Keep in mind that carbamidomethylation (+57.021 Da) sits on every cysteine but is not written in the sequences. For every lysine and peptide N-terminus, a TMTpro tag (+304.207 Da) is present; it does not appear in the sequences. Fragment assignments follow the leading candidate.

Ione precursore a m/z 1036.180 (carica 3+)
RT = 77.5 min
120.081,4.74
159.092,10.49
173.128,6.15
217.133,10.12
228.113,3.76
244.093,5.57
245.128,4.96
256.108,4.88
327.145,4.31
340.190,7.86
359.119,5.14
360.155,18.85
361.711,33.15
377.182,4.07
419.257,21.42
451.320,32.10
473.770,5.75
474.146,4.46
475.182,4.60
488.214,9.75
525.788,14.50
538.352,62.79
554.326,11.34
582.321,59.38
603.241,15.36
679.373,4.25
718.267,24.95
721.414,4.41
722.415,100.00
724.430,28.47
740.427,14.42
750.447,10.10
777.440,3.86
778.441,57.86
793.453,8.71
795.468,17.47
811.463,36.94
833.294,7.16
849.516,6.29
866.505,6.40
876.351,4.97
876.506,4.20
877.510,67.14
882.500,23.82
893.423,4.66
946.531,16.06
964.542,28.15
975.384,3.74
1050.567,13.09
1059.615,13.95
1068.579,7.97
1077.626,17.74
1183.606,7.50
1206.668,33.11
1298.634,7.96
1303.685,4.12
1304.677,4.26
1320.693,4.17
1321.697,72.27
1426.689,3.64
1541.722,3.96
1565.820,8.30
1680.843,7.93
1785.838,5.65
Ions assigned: 120.081 = immonium F, 159.092 = immonium W, 217.133 = internal-PF-CO, 244.093 = internal-DQ, 245.128 = internal-PF, 359.119 = internal-DQD, 360.155 = internal-DPF, 361.711 = y3-H2O(2+), 419.257 = b1, 451.320 = y1, 474.146 = internal-DQDD, 475.182 = internal-DPFD, 488.214 = internal-PFDQ, 525.788 = y6-H2O(2+), 538.352 = y2, 554.326 = a2, 582.321 = b2, 603.241 = internal-PFDQD, 679.373 = b3, 718.267 = internal-PFDQDD, 722.415 = y3-H2O, 740.427 = y3, 750.447 = a4, 778.441 = b4, 793.453 = y4-H2O, 811.463 = y4, 849.516 = a5, 877.510 = b5, 882.500 = y5, 893.423 = y12(2+), 946.531 = b6-H2O, 964.542 = b6, 1050.567 = y6-H2O, 1059.615 = b7-H2O, 1068.579 = y6, 1077.626 = b7, 1183.606 = y7, 1206.668 = b8, 1298.634 = y8, 1303.685 = b9-H2O, 1304.677 = b9-NH3, 1321.697 = b9, 1426.689 = y9, 1541.722 = y10, 1565.820 = b11, 1680.843 = b12, 1785.838 = y12
Peptide: NYPVVSIEDPFDQDDWAAW[Oxidation]SK
ID confidence: more likely than not
Precursor neutral mass: 3105.518 Da

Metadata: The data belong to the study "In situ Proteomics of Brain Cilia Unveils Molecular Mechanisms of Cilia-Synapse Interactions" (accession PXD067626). Sampled organism(s): Mus musculus. Sample details: extract: streptavidin-enriched biotinylated proteins. The proteins were cleaved with trypsin. Ion dissociation was performed by HCD.